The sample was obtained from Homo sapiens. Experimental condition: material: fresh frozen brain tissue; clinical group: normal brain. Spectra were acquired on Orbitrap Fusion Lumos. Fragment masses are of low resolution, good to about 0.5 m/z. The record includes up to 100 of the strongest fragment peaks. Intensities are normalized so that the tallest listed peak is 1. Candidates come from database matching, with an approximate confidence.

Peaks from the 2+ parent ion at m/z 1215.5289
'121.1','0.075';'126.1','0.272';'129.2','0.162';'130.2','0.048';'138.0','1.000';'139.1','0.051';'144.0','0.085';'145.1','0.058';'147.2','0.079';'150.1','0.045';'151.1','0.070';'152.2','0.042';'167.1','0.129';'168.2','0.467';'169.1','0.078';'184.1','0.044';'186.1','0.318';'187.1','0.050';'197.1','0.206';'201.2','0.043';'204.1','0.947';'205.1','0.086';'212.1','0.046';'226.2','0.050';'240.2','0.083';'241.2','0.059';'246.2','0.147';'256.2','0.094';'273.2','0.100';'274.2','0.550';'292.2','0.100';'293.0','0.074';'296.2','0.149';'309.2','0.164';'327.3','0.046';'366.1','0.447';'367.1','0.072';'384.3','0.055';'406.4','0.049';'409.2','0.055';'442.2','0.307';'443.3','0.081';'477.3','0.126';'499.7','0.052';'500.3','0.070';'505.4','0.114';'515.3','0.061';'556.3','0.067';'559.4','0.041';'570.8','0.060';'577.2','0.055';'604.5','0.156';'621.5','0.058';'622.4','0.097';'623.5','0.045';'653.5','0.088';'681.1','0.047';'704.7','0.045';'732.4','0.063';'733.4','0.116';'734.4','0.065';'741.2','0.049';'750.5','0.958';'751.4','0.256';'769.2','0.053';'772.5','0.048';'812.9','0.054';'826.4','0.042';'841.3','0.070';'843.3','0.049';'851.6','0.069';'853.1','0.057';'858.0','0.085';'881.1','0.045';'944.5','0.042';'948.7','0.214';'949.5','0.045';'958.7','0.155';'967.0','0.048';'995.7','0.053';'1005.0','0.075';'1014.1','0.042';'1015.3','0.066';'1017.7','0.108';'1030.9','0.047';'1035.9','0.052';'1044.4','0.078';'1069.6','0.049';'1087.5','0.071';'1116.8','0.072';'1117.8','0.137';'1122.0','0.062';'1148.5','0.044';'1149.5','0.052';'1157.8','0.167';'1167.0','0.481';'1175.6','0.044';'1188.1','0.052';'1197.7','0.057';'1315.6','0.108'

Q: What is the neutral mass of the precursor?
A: With 1.00728 as the proton mass, (m/z − 1.00728) × 2 = 2429.043 Da.

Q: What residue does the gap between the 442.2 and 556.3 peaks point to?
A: The gap comes to 114.1. The residue that fits is asparagine (N), residue mass 114.0.

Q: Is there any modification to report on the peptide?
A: Yes, the peptide carries phosphorylation on S13.

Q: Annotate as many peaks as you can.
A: 147.2 [y1]; 246.2 [y2]; 442.2 [y4]; 556.3 [y5]; 653.5 [y6]; 750.5 [y7]; 851.6 [y8]; 948.7 [y9]; 843.3 [b8]; 1087.5 [b10]; 1315.6 [b12]; 129.2 [y1-H2O]; 1017.7 [y10-H3PO4]; 1116.8 [y11-H3PO4]; 1197.7 [y11-NH3]; 958.7 [y18-H3PO4++]; 184.1 [b2-H2O]; 826.4 [b8-NH3]; 1167.0 [precursor-H3PO4++]; 443.3 [y4 isotope]; 751.4 [y7 isotope]; 949.5 [y9 isotope]

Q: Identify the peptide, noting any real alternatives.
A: SNSQSDSHDEEVS[Phospho]PTPPNPVVK
P(correct): 0.85
Competing matches: S[Phospho]NSQSDSHDEEVSPTPPNPVVK (0.10)
The peaks do not settle the modification site.